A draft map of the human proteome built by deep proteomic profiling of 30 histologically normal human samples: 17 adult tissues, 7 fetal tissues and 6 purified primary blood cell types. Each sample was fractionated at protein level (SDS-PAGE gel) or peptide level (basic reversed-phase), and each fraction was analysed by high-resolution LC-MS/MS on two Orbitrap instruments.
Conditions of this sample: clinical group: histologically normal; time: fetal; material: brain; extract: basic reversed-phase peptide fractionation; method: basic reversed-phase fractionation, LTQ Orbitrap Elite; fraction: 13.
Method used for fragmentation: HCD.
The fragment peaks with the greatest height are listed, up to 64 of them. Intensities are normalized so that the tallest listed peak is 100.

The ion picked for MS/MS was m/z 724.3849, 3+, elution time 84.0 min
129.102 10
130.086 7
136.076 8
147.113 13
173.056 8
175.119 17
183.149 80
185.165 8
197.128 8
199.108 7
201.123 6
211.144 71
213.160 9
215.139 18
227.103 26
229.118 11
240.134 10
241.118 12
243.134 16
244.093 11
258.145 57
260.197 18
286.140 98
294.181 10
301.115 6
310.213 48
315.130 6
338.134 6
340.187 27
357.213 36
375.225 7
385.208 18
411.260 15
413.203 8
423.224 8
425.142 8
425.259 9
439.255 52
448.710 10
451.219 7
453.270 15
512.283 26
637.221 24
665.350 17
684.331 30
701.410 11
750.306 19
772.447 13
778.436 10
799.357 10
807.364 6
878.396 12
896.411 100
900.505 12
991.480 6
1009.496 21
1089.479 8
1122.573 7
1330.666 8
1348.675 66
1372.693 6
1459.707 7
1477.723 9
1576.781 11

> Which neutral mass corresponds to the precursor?
The expression (m/z − 1.00728) × 3 evaluates to 2170.133 Da.

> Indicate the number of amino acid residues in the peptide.
Its length is 20 residues.

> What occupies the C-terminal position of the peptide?
It is lysine (K).

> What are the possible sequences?
N[Deamidated]GIVPIVEPEILPDGDHDLK
Probability correct: 99%

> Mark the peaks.
y1-H2O: 129.102
y1-NH3: 130.086
y1: 147.113
b2: 173.056
int. PI-CO: 183.149
int. IV-CO: 185.165
int. VP: 197.128
int. EP-CO: 199.108
int. VE-CO: 201.123
int. PI: 211.144
int. IV: 213.160
int. EI-CO: 215.139
int. EP: 227.103
int. VE: 229.118
int. EI: 243.134
a3: 258.145
y2: 260.197
b3: 286.140
int. IVP: 310.213
int. PEI: 340.187
y3-H2O: 357.213
y3: 375.225
b4: 385.208
int. DGDH: 425.142
int. PIVE: 439.255
y8²⁺: 448.710
int. PEIL: 453.270
y4: 512.283
int. PDGDHD: 637.221
int. PIVEPE: 665.350
y6: 684.331
y7: 799.357
y8-H2O: 878.396
y8: 896.411
y9-H2O: 991.480
y9: 1009.496
y10: 1122.573
y12-H2O: 1330.666
y12: 1348.675
y13-H2O: 1459.707
y13: 1477.723
y14: 1576.781

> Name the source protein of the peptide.
Fructose-bisphosphate aldolase C (ALDOC, P09972), residues 181 to 200; it is shared, with other genes numbering 1.

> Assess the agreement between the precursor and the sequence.
Error +7.9 ppm vs. calculated m/z 724.3792.